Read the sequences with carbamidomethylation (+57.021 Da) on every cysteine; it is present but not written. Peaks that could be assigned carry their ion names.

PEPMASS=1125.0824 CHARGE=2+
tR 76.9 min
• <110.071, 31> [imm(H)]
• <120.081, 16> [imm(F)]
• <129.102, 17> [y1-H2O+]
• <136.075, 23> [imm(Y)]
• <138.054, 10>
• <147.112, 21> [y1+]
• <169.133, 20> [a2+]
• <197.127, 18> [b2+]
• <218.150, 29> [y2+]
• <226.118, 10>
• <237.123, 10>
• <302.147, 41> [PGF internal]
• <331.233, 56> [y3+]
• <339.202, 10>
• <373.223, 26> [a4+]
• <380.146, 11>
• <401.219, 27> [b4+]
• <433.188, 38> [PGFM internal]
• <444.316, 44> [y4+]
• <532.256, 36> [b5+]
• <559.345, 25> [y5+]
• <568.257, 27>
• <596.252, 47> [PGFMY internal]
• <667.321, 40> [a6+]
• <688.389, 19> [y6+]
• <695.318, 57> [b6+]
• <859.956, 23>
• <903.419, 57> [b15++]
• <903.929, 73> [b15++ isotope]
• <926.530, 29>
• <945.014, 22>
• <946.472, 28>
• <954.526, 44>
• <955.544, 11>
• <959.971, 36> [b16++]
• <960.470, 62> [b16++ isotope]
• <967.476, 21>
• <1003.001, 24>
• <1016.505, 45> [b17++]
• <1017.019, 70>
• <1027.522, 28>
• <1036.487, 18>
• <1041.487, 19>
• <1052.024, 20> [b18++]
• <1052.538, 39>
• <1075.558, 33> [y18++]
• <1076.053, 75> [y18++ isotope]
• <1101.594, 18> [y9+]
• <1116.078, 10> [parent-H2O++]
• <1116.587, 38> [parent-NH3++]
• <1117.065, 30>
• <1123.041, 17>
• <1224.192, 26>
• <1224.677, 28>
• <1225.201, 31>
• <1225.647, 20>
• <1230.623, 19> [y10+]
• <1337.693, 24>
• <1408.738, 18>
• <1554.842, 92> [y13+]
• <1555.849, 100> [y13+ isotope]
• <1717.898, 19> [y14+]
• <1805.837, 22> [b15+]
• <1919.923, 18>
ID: VPGFMYPVKEHYLEDILAK
Conf.: firm, 99%
Modifications: none
Elemental formula: C107H161N23O28S
Theoretical neutral mass: 2248.1602 Da
Share of listed intensity explained: 67%
Organism: Homo sapiens
Measured neutral mass: 2248.150 Da
Order not fixed by the main ion series: G3-F4, P7-K9, H11-L13

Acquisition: Sample from Homo sapiens. Sample conditions: extract: whole proteome; method: triplex SILAC (light/medium/heavy), basic reversed-phase fractionation, Q Exactive; silac mix: light lenalidomide 1 uM, medium lenalidomide 10 uM, heavy DMSO; fraction: 22. Protease used: trypsin. Fragmentation technique: HCD.